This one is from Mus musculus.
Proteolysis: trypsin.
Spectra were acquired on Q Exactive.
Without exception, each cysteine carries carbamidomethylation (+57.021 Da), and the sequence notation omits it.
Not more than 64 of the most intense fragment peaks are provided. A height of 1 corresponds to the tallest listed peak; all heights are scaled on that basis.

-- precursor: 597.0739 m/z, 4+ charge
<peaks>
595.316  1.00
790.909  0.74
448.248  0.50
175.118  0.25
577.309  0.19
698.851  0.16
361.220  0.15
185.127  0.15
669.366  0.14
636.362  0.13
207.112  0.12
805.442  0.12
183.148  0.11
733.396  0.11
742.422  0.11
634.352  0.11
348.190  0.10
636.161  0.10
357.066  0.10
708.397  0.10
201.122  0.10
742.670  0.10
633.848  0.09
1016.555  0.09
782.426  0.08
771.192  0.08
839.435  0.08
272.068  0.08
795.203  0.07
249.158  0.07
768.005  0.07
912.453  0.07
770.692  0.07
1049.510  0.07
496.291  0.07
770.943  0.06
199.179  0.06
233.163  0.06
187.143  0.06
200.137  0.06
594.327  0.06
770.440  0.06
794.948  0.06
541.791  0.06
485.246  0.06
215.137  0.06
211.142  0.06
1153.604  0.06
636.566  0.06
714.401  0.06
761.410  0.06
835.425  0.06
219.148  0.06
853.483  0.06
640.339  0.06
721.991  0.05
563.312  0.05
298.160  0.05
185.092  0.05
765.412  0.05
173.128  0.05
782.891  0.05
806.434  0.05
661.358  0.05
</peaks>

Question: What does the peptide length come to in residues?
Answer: 21 amino acid residues.

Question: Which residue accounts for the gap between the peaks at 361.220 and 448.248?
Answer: Spacing 87.028 -> serine (S), residue mass 87.032.

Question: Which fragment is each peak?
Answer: 175.12 (y1 +R), 361.22 (y3 +SV), 448.25 (y4 +S), 595.32 (y5 +F), 298.16 (y5++), 708.40 (y6 +L), 805.44 (y7 +P), 185.13 (b2 +AL), 348.19 (b3 +Y), 669.37 (b6 +LAH), 853.48 (b8 +LA), 1016.56 (b9 +Y), 1153.60 (b10 +H), 577.31 (b10++), 633.85 (b11++ +L), 733.40 (b13++ +AQ), 790.91 (b14++ +D), 839.44 (b15++ +P), 183.15 (internal PL-CO), 211.14 (internal PL), 485.25 (internal YLAH), 634.35 (b11++ iso1)

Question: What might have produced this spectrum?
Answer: ALYLAHLAYHLAQDPLFSSVR (firm, 99%)

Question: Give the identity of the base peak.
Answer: The ion observed at m/z 595.316 is y5. It represents the last 5 residues (FSSVR), charge 1+.

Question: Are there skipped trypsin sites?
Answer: There are none.